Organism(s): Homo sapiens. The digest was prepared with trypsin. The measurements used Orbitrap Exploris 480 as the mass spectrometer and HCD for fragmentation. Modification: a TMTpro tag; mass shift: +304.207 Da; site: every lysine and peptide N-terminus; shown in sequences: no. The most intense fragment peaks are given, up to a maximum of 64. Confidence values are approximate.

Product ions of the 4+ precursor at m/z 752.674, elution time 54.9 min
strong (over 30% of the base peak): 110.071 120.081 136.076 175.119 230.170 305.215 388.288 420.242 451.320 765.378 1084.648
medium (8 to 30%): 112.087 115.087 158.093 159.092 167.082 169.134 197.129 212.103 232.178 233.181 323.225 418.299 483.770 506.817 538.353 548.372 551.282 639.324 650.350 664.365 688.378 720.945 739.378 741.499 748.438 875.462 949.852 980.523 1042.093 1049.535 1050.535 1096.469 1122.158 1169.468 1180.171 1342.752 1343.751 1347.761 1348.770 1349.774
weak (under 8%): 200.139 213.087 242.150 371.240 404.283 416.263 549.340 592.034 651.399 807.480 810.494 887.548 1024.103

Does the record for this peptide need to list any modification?
The answer is no.

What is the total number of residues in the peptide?
21 residues long.

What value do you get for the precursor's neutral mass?
With 1.00728 as the proton mass, (m/z − 1.00728) × 4 = 3006.667 Da.

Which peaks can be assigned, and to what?
- imm(R-NH3), 112.087
- y1-NH3, 158.093
- y1, 175.119
- cleaved tag, 305.215
- y3, 416.263
- b1, 420.242
- y8(2+), 506.817
- b2, 551.282
- y12(3+), 592.034
- b3, 650.350
- y6, 741.499
- y17(3+), 748.438
- b4, 765.378
- y12(2+), 887.548
- y15(2+), 1024.103
- y17(2+), 1122.158

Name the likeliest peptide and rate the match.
{"DMVDPVTGDKLTDRDIIVLQR": "99%"}

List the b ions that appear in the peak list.
b1, b2, b3 and b4.

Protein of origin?
Nitric oxide synthase-interacting protein (NOSIP, Q9Y314), residues 258 to 278.

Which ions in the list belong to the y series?
y1, y3, y6, y8, y12, y15 and y17.

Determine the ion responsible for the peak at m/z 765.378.
Identity of m/z 765.378: b4 - the first 4 residues (DMVD), charge 1+.